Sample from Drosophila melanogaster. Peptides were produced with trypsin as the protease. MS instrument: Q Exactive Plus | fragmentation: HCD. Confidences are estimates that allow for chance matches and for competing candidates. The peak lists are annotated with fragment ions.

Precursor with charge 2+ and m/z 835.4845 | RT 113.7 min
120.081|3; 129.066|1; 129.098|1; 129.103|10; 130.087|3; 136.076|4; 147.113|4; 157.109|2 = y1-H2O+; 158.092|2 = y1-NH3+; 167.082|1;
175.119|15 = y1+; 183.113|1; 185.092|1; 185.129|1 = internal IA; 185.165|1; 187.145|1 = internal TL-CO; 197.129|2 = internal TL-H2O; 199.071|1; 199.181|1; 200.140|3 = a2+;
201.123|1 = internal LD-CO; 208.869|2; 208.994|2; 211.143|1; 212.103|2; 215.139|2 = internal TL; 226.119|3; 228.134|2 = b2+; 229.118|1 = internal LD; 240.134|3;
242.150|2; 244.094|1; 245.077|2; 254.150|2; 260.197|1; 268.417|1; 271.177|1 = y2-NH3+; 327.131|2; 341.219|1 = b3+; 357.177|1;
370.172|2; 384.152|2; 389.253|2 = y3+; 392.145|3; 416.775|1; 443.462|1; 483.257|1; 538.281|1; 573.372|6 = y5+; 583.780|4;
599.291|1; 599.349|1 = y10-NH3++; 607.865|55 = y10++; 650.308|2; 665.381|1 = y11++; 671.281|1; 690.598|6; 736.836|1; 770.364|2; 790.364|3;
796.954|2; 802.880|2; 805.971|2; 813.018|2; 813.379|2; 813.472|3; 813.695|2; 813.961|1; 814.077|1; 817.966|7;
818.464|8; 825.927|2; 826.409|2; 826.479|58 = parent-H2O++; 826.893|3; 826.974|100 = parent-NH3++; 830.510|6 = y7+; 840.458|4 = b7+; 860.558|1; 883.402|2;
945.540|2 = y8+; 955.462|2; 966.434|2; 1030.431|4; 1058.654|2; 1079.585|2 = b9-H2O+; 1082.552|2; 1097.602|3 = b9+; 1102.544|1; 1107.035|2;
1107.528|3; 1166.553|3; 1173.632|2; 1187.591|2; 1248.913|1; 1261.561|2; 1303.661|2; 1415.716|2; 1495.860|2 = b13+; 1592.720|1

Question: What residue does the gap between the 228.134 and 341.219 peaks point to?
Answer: Between the peaks lies a gap of 113.085, matching leucine or isoleucine (L/I), for which the residue mass is 113.084.

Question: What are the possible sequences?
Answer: QVLDIRDKEIATLR
Estimated confidence: 99%

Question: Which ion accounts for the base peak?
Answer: For m/z 826.974, the assignment is parent-NH3++: the whole peptide after loss of ammonia.

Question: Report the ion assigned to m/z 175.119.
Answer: At m/z 175.119: y1+, corresponding to the last residue (R), charge 1+.

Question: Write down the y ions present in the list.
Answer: y1, y3, y5, y7, y8, y10 and y11.

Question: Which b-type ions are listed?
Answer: b2, b3, b7, b9 and b13.